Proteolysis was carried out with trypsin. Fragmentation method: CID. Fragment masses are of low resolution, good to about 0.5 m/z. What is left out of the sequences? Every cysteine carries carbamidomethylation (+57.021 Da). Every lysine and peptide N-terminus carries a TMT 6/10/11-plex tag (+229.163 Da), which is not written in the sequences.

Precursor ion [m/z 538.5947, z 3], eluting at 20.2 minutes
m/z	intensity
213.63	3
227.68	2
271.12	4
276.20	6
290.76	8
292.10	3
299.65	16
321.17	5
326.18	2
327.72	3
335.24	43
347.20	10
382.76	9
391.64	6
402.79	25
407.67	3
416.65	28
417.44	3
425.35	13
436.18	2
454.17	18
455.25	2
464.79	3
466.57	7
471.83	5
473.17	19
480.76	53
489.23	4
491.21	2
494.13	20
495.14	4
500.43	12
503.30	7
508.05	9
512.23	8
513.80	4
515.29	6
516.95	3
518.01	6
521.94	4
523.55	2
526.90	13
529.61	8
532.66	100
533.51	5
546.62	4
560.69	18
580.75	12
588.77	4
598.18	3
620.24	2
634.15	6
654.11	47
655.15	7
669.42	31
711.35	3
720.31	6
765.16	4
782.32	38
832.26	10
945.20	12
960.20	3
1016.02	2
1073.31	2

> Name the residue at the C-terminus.
That is arginine (R).

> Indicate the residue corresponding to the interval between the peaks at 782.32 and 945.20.
A residue mass of 163.06, that of tyrosine (Y), matches the observed gap of 162.88.

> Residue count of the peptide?
12 amino acid residues.

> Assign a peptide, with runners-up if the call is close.
SHSGAYQCFATR, 99%

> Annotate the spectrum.
276.20 is y2 | 347.20 is y3 | 494.13 is y4 | 654.11 is y5 | 327.72 is y5++ | 782.32 is y6 | 391.64 is y6++ | 945.20 is y7 | 473.17 is y7++ | 1073.31 is y9 | 580.75 is y10++ | 454.17 is b2 | 227.68 is b2++ | 271.12 is b3++ | 598.18 is b4 | 299.65 is b4++ | 335.24 is b5++ | 832.26 is b6 | 416.65 is b6++ | 480.76 is b7++ | 560.69 is b8++ | 634.15 is b9++ | 720.31 is b11++ | 382.76 is y6-H2O++ | 669.42 is b5 or b10++ | 532.66 is p-H2O+++ | 455.25 is b2 isotope | 495.14 is y4 isotope | 655.15 is y5 isotope